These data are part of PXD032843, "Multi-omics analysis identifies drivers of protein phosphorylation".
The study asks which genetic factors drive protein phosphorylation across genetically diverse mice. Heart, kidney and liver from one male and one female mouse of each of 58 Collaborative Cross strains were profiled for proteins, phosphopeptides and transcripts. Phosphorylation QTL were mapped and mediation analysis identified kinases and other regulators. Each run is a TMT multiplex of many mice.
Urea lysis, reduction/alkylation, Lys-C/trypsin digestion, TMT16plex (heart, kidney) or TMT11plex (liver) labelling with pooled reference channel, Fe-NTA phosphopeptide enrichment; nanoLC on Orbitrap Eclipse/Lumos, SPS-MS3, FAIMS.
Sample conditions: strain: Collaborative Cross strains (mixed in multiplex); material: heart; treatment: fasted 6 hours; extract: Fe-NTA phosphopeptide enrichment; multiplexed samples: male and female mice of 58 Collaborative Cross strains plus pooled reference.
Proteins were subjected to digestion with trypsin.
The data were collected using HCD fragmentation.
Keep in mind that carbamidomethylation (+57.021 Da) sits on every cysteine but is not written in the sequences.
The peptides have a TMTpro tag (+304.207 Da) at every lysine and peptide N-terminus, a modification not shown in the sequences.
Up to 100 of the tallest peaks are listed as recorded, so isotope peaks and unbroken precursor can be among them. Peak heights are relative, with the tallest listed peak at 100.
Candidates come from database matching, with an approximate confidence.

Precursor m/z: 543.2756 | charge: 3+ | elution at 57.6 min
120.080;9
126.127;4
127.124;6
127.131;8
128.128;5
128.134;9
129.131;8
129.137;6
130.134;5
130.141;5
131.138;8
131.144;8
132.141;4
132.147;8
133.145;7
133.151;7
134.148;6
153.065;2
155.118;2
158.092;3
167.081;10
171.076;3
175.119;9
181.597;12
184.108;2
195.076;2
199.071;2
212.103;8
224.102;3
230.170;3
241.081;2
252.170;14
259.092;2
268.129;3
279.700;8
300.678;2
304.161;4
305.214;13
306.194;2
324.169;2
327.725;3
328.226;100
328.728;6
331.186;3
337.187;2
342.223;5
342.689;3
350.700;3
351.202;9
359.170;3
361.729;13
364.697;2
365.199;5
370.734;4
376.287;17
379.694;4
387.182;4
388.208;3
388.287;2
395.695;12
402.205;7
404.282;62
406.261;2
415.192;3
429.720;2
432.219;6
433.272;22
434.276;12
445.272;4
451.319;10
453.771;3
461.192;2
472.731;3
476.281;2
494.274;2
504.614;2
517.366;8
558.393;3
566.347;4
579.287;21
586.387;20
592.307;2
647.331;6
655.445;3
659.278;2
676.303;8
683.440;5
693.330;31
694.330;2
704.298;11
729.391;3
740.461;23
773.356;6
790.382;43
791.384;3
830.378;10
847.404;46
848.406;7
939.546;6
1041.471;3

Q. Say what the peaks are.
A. 175.119 [y1 +R]; 304.161 [y2 +E]; 432.219 [y3 +Q]; 579.287 [y4 +F]; 693.330 [y5 +N]; 790.382 [y6 +P]; 395.695 [y6^2+]; 847.404 [y7 +G]; 472.731 [y8^2+ +P]; 404.282 [b1 +V]; 517.366 [b2 +I]; 158.092 [y1-NH3]; 415.192 [y3-NH3]; 676.303 [y5-NH3]; 773.356 [y6-NH3]; 387.182 [y6-NH3^2+]; 830.378 [y7-NH3]; 586.387 [b3-H3PO4]; 683.440 [b4-H3PO4]; 740.461 [b5-H3PO4]; 376.287 [a1]; 184.108 [internal PN-CO]; 212.103 [internal PN]; 359.170 [internal PNF]; 120.080 [immonium F]; 305.214 [whole tag]; 126.127 [tag reporter]; 127.124 [tag reporter]; 127.131 [tag reporter]; 128.128 [tag reporter]; 128.134 [tag reporter]; 129.131 [tag reporter]; 129.137 [tag reporter]; 130.134 [tag reporter]; 130.141 [tag reporter]; 131.138 [tag reporter]; 131.144 [tag reporter]; 132.141 [tag reporter]; 132.147 [tag reporter]; 133.145 [tag reporter]; 133.151 [tag reporter]; 134.148 [tag reporter]; 694.330 [y5 iso1]; 791.384 [y6 iso1]; 848.406 [y7 iso1]

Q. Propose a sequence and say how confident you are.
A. VIS[Phospho]PGPNFQER 0.99